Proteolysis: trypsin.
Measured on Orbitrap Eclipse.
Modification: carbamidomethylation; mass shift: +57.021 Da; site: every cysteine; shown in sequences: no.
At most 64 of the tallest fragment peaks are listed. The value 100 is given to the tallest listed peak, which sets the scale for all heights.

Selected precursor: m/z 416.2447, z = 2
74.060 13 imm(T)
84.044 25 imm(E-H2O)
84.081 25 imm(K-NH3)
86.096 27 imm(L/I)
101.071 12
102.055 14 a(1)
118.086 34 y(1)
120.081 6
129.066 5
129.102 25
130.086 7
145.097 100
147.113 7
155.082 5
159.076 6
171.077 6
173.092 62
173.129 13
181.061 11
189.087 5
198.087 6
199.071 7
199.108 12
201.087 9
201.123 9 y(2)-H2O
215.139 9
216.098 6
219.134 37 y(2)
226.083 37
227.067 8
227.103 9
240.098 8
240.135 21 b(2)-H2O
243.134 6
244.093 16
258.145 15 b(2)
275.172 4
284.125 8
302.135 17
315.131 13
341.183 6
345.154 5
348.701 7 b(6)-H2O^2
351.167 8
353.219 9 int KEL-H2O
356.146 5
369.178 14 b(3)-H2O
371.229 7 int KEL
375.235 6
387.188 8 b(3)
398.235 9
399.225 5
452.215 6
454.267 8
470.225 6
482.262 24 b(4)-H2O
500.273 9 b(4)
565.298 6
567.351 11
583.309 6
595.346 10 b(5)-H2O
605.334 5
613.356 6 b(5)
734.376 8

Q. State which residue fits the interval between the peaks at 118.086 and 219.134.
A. A difference of 101.048 is observed; it matches threonine (T), residue mass 101.048.

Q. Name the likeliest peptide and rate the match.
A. EKELLTV
Confidence in the match: 99%
Other contenders: nothing close

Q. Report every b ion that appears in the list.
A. b2, b3, b4 and b5.

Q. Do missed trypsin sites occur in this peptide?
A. Yes; the enzyme missed 1, after K2.

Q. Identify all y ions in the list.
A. y1 and y2.

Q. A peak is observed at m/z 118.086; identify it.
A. Ion y(1) is the peak at m/z 118.086: the last residue (V), charge 1+.